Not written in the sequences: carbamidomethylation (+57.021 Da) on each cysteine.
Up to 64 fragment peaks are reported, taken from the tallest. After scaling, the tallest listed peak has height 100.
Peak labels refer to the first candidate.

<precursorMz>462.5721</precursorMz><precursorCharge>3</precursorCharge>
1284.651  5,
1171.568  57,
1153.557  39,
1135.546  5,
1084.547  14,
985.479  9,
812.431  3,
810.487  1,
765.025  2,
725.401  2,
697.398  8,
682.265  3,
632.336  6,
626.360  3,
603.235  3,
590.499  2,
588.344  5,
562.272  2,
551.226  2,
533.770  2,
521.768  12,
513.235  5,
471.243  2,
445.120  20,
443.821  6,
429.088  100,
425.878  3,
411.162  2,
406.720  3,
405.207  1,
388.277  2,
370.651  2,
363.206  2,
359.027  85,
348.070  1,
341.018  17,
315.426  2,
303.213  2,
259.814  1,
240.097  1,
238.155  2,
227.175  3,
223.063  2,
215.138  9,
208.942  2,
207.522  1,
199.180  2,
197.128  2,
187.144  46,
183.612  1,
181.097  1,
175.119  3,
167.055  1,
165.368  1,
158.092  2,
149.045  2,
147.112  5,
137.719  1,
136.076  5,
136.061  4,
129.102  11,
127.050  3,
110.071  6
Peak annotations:
m/z 147.112: y1
m/z 303.213: y2
m/z 588.344: y5
m/z 725.401: y6
m/z 363.206: y6^2
m/z 812.431: y7
m/z 406.720: y7^2
m/z 471.243: y8^2
m/z 521.768: y9^2
m/z 1171.568: y10
m/z 1284.651: y11
m/z 215.138: b2
m/z 129.102: y1-18
m/z 1153.557: y10-18
m/z 197.128: b2-18
m/z 187.144: a2
m/z 411.162: int ESHG
m/z 110.071: immonium H
ID: TLETESHGLDRK - 0.99
Mods: none
Chemical formula: C57H96N18O22
Monoisotopic mass: 1384.6947 Da
Error: -0.1 ppm
Protein match: Signal-induced proliferation-associated 1-like protein 1 (SIPA1L1, O43166)
Residues: 1376-1387
Organism: Homo sapiens
Observed mass: 1384.694 Da
Order taken from the database: G8-D10

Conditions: Sample source (organism): Homo sapiens. Recorded for this sample: strain: Jurkat T cells with Raji B cells; material: cell lysate; extract: Strep-Tactin affinity purification of PD-1 complexes. Digestion of the proteins employed trypsin. MS instrument: Orbitrap Fusion Lumos. Fragment m/z values are singly charged equivalents where a charge could be assigned, and as recorded otherwise.